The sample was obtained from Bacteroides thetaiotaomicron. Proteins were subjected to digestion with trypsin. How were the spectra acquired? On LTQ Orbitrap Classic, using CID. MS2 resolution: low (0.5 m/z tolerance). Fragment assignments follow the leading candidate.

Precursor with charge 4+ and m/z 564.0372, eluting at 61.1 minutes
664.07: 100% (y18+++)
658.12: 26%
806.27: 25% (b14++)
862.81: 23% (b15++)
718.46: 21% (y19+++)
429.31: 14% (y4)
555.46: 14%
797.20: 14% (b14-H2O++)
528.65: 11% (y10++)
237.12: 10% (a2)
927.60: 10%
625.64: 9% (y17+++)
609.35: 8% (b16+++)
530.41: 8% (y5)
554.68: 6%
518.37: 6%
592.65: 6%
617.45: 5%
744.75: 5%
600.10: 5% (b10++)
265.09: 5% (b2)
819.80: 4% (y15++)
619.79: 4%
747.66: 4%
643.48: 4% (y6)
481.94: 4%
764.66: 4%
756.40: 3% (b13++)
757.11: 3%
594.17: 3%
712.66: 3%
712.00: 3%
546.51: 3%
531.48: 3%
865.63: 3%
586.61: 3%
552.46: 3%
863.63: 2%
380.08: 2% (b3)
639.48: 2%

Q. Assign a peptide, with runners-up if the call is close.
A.
  TYDVHGIQFHPESVLTPQGK (99%)